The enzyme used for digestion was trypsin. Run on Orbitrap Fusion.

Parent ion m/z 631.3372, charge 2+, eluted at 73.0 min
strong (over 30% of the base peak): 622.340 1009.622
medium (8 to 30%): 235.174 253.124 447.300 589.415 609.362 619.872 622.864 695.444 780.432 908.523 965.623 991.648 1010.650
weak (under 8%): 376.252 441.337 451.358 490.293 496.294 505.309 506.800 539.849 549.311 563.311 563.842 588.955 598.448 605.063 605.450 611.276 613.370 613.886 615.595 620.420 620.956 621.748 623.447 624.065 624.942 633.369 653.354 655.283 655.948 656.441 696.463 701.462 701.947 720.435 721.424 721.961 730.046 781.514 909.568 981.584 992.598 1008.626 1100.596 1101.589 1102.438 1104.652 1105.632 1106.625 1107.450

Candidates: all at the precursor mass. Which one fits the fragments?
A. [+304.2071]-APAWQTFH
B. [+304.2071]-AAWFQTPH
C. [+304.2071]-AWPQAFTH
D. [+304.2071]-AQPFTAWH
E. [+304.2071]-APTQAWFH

Answer: B
b and y ions matched to peaks: 2 for A, 7 for B, 2 for C, 2 for D and 2 for E.

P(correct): 99%
Annotation:
ion	m/z
p-H2O 2+	622.34
b5	908.52
y2	253.12
b4	780.43
b2	447.30
b7	1106.63
b1	376.25
y5-H2O	611.28
b3	633.37